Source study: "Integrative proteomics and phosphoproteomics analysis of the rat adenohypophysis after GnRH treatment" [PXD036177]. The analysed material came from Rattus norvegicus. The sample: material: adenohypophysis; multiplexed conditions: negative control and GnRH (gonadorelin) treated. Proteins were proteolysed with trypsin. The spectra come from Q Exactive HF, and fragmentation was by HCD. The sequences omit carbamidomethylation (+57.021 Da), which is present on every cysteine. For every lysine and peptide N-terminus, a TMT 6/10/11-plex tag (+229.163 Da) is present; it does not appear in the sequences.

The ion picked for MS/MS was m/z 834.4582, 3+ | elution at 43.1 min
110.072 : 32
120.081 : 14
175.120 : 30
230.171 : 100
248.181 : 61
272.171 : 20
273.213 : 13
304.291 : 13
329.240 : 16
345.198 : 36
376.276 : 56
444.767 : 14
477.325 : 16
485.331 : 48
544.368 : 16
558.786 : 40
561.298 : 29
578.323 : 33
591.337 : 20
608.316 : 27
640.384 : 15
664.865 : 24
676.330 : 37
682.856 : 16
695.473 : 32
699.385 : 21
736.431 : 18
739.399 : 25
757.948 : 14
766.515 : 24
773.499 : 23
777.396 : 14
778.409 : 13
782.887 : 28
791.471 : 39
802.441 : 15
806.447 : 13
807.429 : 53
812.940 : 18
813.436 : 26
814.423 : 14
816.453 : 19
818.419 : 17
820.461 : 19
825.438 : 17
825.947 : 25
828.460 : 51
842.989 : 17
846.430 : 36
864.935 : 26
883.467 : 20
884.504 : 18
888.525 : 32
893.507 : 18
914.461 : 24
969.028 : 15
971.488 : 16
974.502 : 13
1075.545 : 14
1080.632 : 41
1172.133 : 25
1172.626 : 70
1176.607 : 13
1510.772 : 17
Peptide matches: unidentified
Measured neutral mass: 2500.353 Da